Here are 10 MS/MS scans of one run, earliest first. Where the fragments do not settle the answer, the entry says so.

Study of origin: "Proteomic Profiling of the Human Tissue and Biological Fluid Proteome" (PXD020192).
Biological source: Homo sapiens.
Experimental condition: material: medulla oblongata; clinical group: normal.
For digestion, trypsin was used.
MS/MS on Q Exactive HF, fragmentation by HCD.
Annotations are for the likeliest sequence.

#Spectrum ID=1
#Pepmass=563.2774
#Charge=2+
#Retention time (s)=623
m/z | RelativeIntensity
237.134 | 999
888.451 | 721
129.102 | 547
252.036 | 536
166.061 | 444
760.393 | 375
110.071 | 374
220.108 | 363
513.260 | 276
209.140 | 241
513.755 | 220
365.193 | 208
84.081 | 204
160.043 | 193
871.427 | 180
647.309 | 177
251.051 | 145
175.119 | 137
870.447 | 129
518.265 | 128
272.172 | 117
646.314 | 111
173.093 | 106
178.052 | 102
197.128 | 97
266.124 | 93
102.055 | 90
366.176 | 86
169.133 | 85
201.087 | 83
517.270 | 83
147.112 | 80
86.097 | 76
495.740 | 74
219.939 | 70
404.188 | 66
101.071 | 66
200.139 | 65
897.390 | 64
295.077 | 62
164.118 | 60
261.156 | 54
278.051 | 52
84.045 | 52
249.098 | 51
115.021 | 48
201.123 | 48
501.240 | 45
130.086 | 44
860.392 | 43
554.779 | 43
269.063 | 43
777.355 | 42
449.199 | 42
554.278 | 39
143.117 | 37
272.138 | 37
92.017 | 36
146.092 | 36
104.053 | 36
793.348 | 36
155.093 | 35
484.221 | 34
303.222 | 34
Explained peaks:
mz,ion
84.05,E-H2O immonium
84.08,K-NH3 immonium
86.10,L/I immonium
101.07,Q immonium
102.06,E immonium
110.07,H immonium
129.10,y1-H2O
130.09,y1-NH3
147.11,y1
209.14,a2
237.13,b2
261.16,y2
366.18,b3
501.24,y4-NH3
513.76,y8(2+)
518.27,y4
554.28,precursor-H2O(2+)
554.78,precursor-NH3(2+)
647.31,y5
760.39,y6
871.43,y7-H2O
First choice: VHELEQQ(+0.98)NK
Estimated probability: 65%
Lower-ranked matches: VHELEQ(+0.98)QNK (25%); VHELEQQN(+0.98)K (5%)
Same sequence; the site is what is uncertain.

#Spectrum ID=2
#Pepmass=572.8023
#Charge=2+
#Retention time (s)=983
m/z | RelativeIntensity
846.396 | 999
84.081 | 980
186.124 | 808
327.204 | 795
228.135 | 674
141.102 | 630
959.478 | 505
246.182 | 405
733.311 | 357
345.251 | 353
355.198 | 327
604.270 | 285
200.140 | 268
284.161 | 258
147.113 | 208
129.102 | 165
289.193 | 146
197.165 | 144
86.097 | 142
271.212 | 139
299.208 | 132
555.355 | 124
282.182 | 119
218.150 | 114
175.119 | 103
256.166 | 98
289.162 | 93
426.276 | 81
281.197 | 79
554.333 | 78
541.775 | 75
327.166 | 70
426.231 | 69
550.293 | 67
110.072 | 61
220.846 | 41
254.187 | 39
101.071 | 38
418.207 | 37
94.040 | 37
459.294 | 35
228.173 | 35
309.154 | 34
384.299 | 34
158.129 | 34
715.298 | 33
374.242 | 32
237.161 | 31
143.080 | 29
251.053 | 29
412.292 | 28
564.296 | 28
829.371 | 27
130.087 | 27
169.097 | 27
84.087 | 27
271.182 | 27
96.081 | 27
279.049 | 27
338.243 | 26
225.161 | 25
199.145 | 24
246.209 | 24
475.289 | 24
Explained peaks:
mz,ion
86.10,L/I immonium
158.13,a1
175.12,y1
271.21,a2
281.20,b2-H2O
282.18,b2-NH3
289.16,y2
299.21,b2
355.20,b6-H2O(2+)
384.30,a3
412.29,b3
418.21,y3
604.27,y5
715.30,y6-H2O
733.31,y6
829.37,y7-NH3
846.40,y7
959.48,y8
First choice: K(+57.02)LLEGEENR
Estimated probability: 60%
Lower-ranked matches: (+57.02)-KLLEGEENR (25%)
Same sequence; the site is what is uncertain.

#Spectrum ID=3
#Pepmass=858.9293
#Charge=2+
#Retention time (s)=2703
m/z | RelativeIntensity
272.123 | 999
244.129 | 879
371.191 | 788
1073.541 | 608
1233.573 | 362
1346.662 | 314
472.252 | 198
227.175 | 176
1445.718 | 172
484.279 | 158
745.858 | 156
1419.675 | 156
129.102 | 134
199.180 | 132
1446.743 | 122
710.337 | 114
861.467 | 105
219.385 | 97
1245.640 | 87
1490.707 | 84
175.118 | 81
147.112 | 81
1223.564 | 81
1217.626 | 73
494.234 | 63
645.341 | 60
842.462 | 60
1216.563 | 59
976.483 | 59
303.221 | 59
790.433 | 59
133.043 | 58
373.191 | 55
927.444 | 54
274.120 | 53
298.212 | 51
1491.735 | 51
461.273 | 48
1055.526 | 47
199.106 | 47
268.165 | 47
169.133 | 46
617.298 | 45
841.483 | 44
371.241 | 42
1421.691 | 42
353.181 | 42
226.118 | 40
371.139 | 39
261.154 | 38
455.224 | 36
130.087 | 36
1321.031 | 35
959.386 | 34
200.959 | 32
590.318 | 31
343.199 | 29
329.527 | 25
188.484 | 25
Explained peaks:
mz,ion
129.10,y1-H2O
130.09,y1-NH3
133.04,C(cam) immonium
147.11,y1
244.13,a2
272.12,b2
274.12,IC(+57.02) internal
343.20,a3
353.18,b3-H2O
371.19,b3
373.19,VIC(+57.02) internal
461.27,y4
484.28,b4
590.32,y5
617.30,y11(2+)
790.43,y7
861.47,y8
976.48,y9
1055.53,y10-H2O
1073.54,y10
1216.56,y11-NH3
1233.57,y11
1346.66,y12
1445.72,y13
First choice: (+57.02)-DVVIC(+57.02)PDASLEDAKK
Estimated probability: 65%
Lower-ranked matches: D(+57.02)VVIC(+57.02)PDASLEDAKK (5%)
Same sequence; the site is what is uncertain.

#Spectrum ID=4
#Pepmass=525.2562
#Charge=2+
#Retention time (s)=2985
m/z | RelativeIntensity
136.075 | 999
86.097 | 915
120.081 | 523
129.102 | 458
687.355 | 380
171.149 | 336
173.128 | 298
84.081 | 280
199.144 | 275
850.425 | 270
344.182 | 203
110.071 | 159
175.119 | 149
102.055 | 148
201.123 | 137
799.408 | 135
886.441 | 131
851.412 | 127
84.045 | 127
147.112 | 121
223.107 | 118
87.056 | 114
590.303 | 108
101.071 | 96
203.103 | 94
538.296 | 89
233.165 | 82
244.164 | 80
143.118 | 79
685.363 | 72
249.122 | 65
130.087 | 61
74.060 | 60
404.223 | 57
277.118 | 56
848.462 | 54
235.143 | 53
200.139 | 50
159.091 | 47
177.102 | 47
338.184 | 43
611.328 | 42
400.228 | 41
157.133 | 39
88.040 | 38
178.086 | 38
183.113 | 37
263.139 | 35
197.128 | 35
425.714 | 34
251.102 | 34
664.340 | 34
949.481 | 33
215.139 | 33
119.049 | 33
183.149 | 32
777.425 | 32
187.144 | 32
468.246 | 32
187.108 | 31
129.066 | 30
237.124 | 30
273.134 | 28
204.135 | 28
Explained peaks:
mz,ion
86.10,L/I immonium
87.06,N immonium
120.08,F immonium
136.08,Y immonium
173.13,SI-CO internal
183.11,SI-H2O internal
201.12,SI internal
223.11,a2
251.10,b2
338.18,y2
425.71,b7-H2O(2+)
538.30,y4
685.36,y5
799.41,y6
850.43,b7-H2O
851.41,b7-NH3
886.44,y7
First choice: YSNFSIRY
Estimated probability: 75%

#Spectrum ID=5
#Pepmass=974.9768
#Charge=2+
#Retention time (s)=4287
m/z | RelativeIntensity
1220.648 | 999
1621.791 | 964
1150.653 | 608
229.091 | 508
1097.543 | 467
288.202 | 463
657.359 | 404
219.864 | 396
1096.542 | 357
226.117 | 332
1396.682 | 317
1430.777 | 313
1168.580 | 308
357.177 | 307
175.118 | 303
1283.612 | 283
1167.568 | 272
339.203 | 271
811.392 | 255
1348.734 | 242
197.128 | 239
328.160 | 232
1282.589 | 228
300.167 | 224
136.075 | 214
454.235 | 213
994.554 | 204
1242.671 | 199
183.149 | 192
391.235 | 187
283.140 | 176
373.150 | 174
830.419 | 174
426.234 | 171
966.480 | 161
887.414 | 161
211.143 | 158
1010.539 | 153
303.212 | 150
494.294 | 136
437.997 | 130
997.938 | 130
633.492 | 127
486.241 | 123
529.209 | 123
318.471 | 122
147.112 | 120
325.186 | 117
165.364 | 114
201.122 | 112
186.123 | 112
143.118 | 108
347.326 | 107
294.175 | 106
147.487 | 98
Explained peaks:
mz,ion
136.08,Y immonium
175.12,y1
229.09,b3
300.17,a4
325.19,VPQ internal
328.16,b4
339.20,PQL internal
357.18,QLD internal
811.39,y14(2+)
966.48,precursor-NH3(2+)
1097.54,y9
1168.58,y10
1283.61,y11
1396.68,y12
1621.79,y14
First choice: GGNVPQLDAPISQ(+0.98)FYADR
Estimated probability: 70%

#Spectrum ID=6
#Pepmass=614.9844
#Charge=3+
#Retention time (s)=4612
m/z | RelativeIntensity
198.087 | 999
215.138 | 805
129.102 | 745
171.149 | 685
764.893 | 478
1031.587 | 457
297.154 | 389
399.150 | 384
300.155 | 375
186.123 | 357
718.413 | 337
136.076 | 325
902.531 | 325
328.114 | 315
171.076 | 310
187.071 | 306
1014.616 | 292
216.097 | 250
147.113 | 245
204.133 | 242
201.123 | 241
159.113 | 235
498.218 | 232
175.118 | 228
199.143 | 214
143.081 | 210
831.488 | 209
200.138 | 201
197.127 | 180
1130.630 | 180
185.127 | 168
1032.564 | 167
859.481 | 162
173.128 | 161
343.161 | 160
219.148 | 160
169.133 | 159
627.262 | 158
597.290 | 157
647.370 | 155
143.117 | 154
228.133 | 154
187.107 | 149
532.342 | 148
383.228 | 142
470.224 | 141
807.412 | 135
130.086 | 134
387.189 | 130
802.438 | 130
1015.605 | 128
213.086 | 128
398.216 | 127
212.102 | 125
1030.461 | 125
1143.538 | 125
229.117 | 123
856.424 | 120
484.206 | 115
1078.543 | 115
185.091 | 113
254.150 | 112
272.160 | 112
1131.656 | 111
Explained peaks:
mz,ion
129.10,y1-H2O
130.09,y1-NH3
147.11,y1
198.09,b2-H2O
216.10,b2
297.15,b3-H2O
300.16,AVE internal
328.11,PDD internal
387.19,LADS internal
399.15,PDDA internal
498.22,PDDAV internal
532.34,y5
627.26,PDDAVE internal
647.37,y6
718.41,y7
764.89,y15(2+)
831.49,y8
856.42,y17-NH3(2+)
902.53,y9
1031.59,y10
1130.63,y11
First choice: (+57.02)-GTVPDDAVEALADSLGKK
Estimated probability: 70%

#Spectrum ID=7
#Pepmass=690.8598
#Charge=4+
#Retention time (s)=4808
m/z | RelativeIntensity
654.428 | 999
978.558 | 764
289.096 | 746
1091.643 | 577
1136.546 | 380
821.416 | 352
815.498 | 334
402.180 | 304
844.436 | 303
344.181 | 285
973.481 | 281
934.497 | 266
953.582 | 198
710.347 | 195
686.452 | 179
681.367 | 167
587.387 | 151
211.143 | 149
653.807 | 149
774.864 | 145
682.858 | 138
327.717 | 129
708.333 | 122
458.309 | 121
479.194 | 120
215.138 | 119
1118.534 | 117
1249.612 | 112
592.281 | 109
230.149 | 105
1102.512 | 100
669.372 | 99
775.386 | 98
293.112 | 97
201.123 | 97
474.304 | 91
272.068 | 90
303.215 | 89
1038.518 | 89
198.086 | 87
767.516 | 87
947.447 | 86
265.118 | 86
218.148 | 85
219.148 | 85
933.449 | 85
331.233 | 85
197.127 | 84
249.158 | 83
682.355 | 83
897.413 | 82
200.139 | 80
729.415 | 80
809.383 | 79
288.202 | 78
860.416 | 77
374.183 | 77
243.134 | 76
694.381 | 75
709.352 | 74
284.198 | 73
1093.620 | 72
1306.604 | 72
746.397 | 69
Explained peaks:
mz,ion
230.15,b2
284.20,VAI internal
288.20,y2
327.72,y6(2+)
458.31,y4
653.81,b11(2+)
654.43,y6
710.35,b12(2+)
767.52,y7
774.86,b13(2+)
809.38,b14-H2O(2+)
844.44,y23(3+)
953.58,y9
1102.51,b9
1306.60,b11
First choice: KTFSH(+57.02)ELSDFGLESTAGEIPVVAIR
Estimated probability: 25%

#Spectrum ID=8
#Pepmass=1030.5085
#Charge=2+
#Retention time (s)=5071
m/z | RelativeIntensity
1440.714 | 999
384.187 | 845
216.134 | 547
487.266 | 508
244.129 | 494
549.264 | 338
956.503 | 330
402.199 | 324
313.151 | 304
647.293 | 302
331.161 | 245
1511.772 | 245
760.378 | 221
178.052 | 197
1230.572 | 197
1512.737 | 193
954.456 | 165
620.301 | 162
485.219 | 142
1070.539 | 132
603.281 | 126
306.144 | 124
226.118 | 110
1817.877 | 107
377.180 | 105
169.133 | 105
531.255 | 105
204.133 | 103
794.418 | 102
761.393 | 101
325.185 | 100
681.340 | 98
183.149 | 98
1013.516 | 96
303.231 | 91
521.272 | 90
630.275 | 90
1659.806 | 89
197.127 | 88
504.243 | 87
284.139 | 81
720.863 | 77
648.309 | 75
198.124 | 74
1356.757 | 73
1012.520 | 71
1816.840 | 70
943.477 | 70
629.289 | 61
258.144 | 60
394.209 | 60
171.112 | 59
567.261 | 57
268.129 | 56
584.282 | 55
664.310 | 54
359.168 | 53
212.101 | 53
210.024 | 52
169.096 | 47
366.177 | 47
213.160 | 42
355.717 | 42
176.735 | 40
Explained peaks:
mz,ion
169.10,AP internal
169.13,PV-CO internal
197.13,PV internal
204.13,y2
212.10,NP internal
213.16,VL internal
216.13,a2
226.12,b2-H2O
244.13,b2
258.14,VSA internal
284.14,PW internal
306.14,SAF internal
313.15,b3-H2O
331.16,b3
377.18,SAFA internal
384.19,b4-H2O
402.20,b4
485.22,PIC(+57.02)N internal
487.27,y4
521.27,a5
531.26,b5-H2O
549.26,b5
620.30,b6
630.28,y5-NH3
647.29,y5
681.34,PIC(+57.02)NPV internal
720.86,y12(2+)
760.38,y6
956.50,y8
1070.54,y9
1230.57,y10
1440.71,y12
1511.77,y13
First choice: (+57.02)-SVSAFAPIC(+57.02)NPVLC(+57.02)PWGK
Estimated probability: 70%

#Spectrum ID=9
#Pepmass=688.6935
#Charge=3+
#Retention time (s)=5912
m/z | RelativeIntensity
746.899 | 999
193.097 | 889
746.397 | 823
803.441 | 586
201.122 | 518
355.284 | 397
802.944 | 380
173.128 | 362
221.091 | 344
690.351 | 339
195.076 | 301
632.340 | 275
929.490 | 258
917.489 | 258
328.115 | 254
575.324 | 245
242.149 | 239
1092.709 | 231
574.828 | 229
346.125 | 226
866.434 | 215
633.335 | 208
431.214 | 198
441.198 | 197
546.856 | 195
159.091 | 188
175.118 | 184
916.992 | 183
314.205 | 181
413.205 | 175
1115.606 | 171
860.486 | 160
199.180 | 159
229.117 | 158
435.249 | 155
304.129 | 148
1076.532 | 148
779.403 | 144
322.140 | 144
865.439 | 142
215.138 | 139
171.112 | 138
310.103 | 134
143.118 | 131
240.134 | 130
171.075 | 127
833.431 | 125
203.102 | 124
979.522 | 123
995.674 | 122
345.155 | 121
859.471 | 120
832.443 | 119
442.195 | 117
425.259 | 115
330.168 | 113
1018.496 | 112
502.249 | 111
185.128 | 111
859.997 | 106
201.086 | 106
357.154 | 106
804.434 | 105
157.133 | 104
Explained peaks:
mz,ion
175.12,y1
203.10,a2
328.12,b3-H2O
330.17,TDL internal
346.13,b3
441.20,b4-H2O
575.32,y10(2+)
690.35,y12(2+)
746.40,y6-NH3
746.90,y13(2+)
803.44,y14(2+)
832.44,y7-H2O
833.43,y7-NH3
917.49,y16(2+)
First choice: ETDLLLDDSLVSIFGN(+0.98)RR
Estimated probability: 35%
Lower-ranked matches: ETDLLLDDSLVSIFGNRR at M+1 (20%)
Either deamidation, or the instrument picked a heavier isotope.

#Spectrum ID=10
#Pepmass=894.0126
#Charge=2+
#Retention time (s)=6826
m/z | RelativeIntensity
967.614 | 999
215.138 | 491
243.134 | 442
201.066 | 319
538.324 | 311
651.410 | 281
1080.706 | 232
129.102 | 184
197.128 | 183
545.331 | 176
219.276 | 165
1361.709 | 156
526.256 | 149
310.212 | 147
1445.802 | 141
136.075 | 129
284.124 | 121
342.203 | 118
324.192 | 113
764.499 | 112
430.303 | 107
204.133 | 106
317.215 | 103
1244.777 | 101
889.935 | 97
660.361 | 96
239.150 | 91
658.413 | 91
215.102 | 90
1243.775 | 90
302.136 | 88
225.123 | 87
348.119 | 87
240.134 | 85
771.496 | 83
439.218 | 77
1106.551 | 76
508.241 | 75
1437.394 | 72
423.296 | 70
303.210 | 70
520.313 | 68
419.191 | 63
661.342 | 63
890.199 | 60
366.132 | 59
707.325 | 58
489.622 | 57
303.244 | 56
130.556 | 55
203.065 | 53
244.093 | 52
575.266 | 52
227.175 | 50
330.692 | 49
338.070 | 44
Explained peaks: -
First choice: unassigned